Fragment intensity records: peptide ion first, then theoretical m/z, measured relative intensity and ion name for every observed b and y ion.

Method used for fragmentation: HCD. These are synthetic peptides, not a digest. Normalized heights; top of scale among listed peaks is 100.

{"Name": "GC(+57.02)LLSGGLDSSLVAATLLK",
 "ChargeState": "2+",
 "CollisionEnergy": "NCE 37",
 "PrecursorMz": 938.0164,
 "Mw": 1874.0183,
 "peaks": [[147.113, 18, "y1"], [218.059, 27, "b2"], [260.197, 21, "y2"], [331.143, 100, "b3"], [373.281, 12, "y3"], [474.329, 20, "y4"], [545.366, 21, "y5"], [616.403, 39, "y6"], [715.471, 16, "y7"], [828.555, 5, "y8"], [915.587, 8, "y9"], [1002.619, 11, "y10"], [1117.646, 15, "y11"], [1230.730, 6, "y12"], [1287.752, 5, "y13"], [1344.773, 13, "y14"], [1431.805, 19, "y15"]]}

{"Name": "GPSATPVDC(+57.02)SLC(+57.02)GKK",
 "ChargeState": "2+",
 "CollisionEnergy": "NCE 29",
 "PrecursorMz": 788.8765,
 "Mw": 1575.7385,
 "peaks": [[147.113, 16, "y1"], [155.081, 6, "b2"], [242.114, 8, "b3"], [313.151, 7, "b4"], [332.229, 3, "y3"], [414.198, 14, "b5"], [492.260, 7, "y4"], [533.755, 1, "y9^2"], [582.281, 18, "y10^2"], [605.344, 2, "y5"], [610.320, 1, "b7"], [632.805, 9, "y11^2"], [668.323, 2, "y12^2"], [692.376, 3, "y6"], [852.407, 12, "y7"], [967.434, 11, "y8"], [1066.502, 6, "y9"], [1163.555, 100, "y10"], [1264.602, 16, "y11"], [1335.640, 3, "y12"], [1422.672, 5, "y13"], [1430.640, 3, "b14"]]}

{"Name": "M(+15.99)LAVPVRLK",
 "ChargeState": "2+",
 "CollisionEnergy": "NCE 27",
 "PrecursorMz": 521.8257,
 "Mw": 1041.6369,
 "peaks": [[147.113, 2, "y1"], [260.197, 1, "y2"], [261.127, 37, "b2"], [306.713, 2, "y5^2"], [332.164, 45, "b3"], [356.247, 1, "y6^2"], [391.766, 2, "y7^2"], [392.231, 1, "b7^2"], [416.298, 2, "y3"], [431.232, 18, "b4"], [448.308, 1, "y8^2"], [448.773, 1, "b8^2"], [515.366, 1, "y4"], [528.285, 1, "b5"], [612.419, 100, "y5"], [711.488, 33, "y6"], [782.525, 48, "y7"], [895.609, 4, "y8"], [896.539, 2, "b8"]]}

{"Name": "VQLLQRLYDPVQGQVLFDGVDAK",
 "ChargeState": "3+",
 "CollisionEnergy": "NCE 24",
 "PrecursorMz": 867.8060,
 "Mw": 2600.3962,
 "peaks": [[147.113, 10, "y1"], [218.150, 16, "y2"], [228.134, 55, "b2"], [333.177, 10, "y3"], [341.218, 20, "b3"], [369.735, 7, "b6^2"], [489.267, 24, "y5"], [565.322, 18, "b9^2"], [604.294, 29, "y6"], [613.848, 37, "b10^2"], [663.382, 22, "b11^2"], [727.412, 23, "b12^2"], [736.891, 41, "y14^2"], [751.362, 53, "y7"], [755.922, 23, "b13^2"], [794.404, 10, "y15^2"], [819.952, 24, "b14^2"], [851.546, 11, "b7"], [864.446, 100, "y8"], [869.486, 39, "b15^2"], [926.028, 9, "b16^2"], [963.515, 39, "y9"], [1014.609, 37, "b8"], [1074.558, 20, "y19^2"], [1091.573, 11, "y10"], [1129.636, 81, "b9"], [1148.595, 70, "y11"], [1187.642, 28, "y21^2"], [1226.689, 14, "b10"], [1325.758, 61, "b11"], [1453.816, 10, "b12"], [1587.801, 8, "y15"]]}

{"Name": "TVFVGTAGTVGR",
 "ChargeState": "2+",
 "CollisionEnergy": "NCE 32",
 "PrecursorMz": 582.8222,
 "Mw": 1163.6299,
 "peaks": [[175.119, 5, "y1"], [201.123, 42, "b2"], [232.140, 3, "y2"], [331.209, 1, "y3"], [348.192, 20, "b3"], [409.230, 1, "y9^2"], [432.257, 2, "y4"], [489.278, 17, "y5"], [560.315, 15, "y6"], [661.363, 13, "y7"], [718.384, 100, "y8"], [817.453, 41, "y9"], [964.521, 53, "y10"]]}

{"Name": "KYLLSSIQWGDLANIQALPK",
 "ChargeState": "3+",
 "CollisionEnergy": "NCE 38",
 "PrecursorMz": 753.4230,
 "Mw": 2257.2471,
 "peaks": [[147.113, 27, "y1"], [244.166, 100, "y2"], [292.166, 7, "b2"], [357.250, 17, "y3"], [405.250, 13, "b3"], [428.287, 11, "y4"], [518.334, 17, "b4"], [556.345, 15, "y5"], [605.366, 7, "b5"], [669.429, 9, "y6"], [692.398, 24, "b6"], [783.472, 18, "y7"], [795.420, 3, "b14^2"], [805.482, 23, "b7"], [854.509, 25, "y8"], [933.540, 28, "b8"], [967.594, 3, "y9"], [1082.620, 4, "y10"], [1119.620, 4, "b9"], [1139.642, 14, "y11"], [1291.668, 17, "b11"]]}

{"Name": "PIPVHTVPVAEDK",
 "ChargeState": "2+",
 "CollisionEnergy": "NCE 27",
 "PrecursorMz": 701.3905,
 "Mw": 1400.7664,
 "peaks": [[147.113, 4, "y1"], [211.144, 7, "b2"], [262.140, 3, "y2"], [308.197, 1, "b3"], [407.265, 2, "b4"], [498.261, 20, "y9^2"], [544.324, 1, "b5"], [547.796, 1, "y10^2"], [596.322, 100, "y11^2"], [652.864, 5, "y12^2"], [658.341, 10, "y6"], [744.440, 3, "b7"], [757.409, 3, "y7"], [858.457, 11, "y8"], [995.516, 7, "y9"], [1140.641, 1, "b11"], [1191.637, 15, "y11"], [1255.668, 1, "b12"]]}

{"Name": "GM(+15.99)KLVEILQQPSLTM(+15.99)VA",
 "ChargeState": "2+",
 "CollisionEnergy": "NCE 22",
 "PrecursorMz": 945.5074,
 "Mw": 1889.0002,
 "peaks": [[189.123, 2, "y2"], [205.064, 2, "b2"], [333.159, 3, "b3"], [336.159, 15, "y3"], [437.206, 18, "y4"], [446.243, 8, "b4"], [545.312, 20, "b5"], [550.291, 2, "y5"], [637.323, 3, "y6"], [674.354, 12, "b6"], [727.408, 1, "b13^2"], [734.375, 100, "y7"], [777.932, 3, "b14^2"], [787.438, 41, "b7"], [851.449, 11, "b15^2"], [862.434, 19, "y8"], [900.522, 22, "b8"], [900.984, 11, "b16^2"], [990.492, 14, "y9"], [1028.581, 21, "b9"], [1103.577, 16, "y10"], [1156.639, 52, "b10"], [1216.661, 4, "y11"], [1253.692, 1, "b11"], [1340.724, 3, "b12"], [1345.703, 5, "y12"], [1444.772, 1, "y13"], [1453.808, 11, "b13"], [1554.856, 5, "b14"]]}

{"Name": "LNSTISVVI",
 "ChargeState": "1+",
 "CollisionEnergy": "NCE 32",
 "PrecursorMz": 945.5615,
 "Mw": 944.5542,
 "peaks": [[228.134, 100, "b2"], [231.170, 15, "y2"], [315.166, 44, "b3"], [416.214, 33, "b4"], [616.330, 15, "b6"]]}

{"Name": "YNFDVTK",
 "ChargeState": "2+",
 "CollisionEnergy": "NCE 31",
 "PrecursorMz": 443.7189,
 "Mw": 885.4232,
 "peaks": [[147.113, 40, "y1"], [248.160, 93, "y2"], [278.114, 33, "b2"], [347.229, 45, "y3"], [462.256, 31, "y4"], [609.324, 100, "y5"], [723.367, 72, "y6"]]}

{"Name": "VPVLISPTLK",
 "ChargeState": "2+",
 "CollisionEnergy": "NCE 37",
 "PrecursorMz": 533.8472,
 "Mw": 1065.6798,
 "peaks": [[147.113, 10, "y1"], [197.128, 100, "b2"], [260.197, 12, "y2"], [296.197, 12, "b3"], [361.245, 5, "y3"], [386.252, 1, "y7^2"], [409.281, 7, "b4"], [435.787, 1, "y8^2"], [458.297, 60, "y4"], [484.313, 18, "y9^2"], [522.365, 1, "b5"], [545.329, 49, "y5"], [609.397, 1, "b6"], [658.413, 37, "y6"], [706.450, 1, "b7"], [771.497, 81, "y7"], [807.497, 1, "b8"], [870.566, 35, "y8"], [967.619, 7, "y9"]]}

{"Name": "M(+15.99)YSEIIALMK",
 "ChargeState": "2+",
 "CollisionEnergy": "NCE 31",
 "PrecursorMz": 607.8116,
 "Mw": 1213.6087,
 "peaks": [[147.113, 23, "y1"], [278.153, 29, "y2"], [311.106, 33, "b2"], [391.237, 18, "y3"], [398.138, 13, "b3"], [462.274, 36, "y4"], [527.181, 6, "b4"], [575.359, 29, "y5"], [640.265, 3, "b5"], [688.443, 22, "y6"], [817.485, 25, "y7"], [824.386, 5, "b7"], [904.517, 100, "y8"], [1067.581, 20, "y9"]]}

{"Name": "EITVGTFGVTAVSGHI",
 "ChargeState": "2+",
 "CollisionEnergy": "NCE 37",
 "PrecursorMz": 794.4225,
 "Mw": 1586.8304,
 "peaks": [[243.134, 59, "b2"], [269.161, 83, "y2"], [344.182, 36, "b3"], [413.214, 100, "y4"], [494.267, 5, "y10^2"], [512.283, 47, "y5"], [583.320, 46, "y6"], [684.367, 59, "y7"], [783.436, 14, "y8"], [840.457, 44, "y9"], [987.526, 25, "y10"], [1088.573, 11, "y11"], [1145.595, 42, "y12"], [1244.663, 9, "y13"], [1345.711, 5, "y14"]]}

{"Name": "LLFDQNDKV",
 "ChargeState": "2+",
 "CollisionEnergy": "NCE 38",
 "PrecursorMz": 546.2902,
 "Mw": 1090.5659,
 "peaks": [[118.086, 12, "y1"], [227.175, 82, "b2"], [246.181, 63, "y2"], [361.208, 33, "y3"], [475.251, 48, "y4"], [603.310, 30, "y5"], [718.337, 67, "y6"], [865.405, 100, "y7"], [978.489, 24, "y8"]]}